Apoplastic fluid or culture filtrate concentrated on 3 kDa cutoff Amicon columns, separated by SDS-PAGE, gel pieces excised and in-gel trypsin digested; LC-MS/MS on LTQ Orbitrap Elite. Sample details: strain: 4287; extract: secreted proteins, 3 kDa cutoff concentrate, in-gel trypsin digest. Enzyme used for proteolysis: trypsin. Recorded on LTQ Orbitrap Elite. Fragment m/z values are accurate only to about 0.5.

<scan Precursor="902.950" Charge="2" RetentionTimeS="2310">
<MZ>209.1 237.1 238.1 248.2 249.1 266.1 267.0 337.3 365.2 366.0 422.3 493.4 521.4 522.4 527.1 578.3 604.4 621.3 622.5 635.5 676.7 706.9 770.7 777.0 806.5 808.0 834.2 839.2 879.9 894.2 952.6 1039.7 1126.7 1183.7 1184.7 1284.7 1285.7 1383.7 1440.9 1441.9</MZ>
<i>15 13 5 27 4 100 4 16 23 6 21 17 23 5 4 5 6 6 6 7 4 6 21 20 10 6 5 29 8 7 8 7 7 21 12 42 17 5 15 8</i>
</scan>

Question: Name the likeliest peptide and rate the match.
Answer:
- GAHVGVTGSSIGGGFGTTSR 99%

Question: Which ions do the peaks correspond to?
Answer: y10 952.6, y11 1039.7, y12 1126.7, y13 1183.7, y14 1284.7, y15 1383.7, y16 1440.9, y17(2+) 770.7, b3 266.1, b4 365.2, b5 422.3, b3-H2O 248.2, b7-H2O 604.4, a4 337.3, a6 493.4, y5 or b6 521.4, y18(2+) or y9 839.2, precursor-H2O(2+) 894.2, b4 13C 366.0, y13 13C 1184.7, y14 13C 1285.7, y16 13C 1441.9

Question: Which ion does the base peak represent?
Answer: Ion: b3. m/z: 266.1. Corresponds to the first 3 residues (GAH), charge 1+.